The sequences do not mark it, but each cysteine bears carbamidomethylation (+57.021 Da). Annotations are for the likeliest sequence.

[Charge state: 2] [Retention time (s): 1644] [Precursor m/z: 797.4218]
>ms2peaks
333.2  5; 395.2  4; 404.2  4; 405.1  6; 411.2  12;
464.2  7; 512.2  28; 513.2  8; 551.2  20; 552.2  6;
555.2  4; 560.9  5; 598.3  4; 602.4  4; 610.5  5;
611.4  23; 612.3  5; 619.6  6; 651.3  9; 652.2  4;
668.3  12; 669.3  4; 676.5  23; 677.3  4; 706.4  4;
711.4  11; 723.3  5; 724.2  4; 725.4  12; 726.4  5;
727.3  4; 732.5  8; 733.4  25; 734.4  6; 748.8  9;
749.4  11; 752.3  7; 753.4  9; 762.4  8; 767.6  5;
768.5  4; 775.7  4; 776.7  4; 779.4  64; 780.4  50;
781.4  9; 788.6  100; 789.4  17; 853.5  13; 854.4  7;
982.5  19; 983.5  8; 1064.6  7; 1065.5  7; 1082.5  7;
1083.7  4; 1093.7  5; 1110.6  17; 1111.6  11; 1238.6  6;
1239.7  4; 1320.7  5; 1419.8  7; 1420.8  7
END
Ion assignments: {"y3": 411.2, "y4": 512.2, "y5": 611.4, "y6": 725.4, "y7": 853.5, "y8": 982.5, "y9": 1110.6, "y10": 1238.6, "y11 2+": 676.5, "y12 2+": 733.4, "b5": 612.3, "b8": 983.5, "b9": 1082.5, "b11": 1320.7, "b12": 1419.8, "b6-H2O": 723.3, "b9-H2O": 1064.6, "b9-NH3": 1065.5, "prec-H2O 2+": 788.6, "y4 M+1": 513.2, "y6 M+1": 726.4, "y7 M+1": 854.4, "b9 M+1": 1083.7, "y9 M+1": 1111.6, "y10 M+1": 1239.7, "b12 M+1": 1420.8}
Peptide call: ELLQQEQNVTHVR
P(correct): 99%
Competing matches: nothing close
Mods: none
Molecular formula: C67H112N22O23
Calculated mass: 1592.8271 Da
Explained intensity: 51%
Bond coverage: 12 of 12
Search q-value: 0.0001
Residues whose order the peaks leave open: none

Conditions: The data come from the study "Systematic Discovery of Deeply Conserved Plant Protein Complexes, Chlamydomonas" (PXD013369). Source organism: Chlamydomonas reinhardtii. Sample conditions: run type: fraction series; material: whole cells; fraction: 50. Digestion enzyme: trypsin. Frag. method: CID. Fragments were measured at unit resolution, so match them within 0.5 m/z.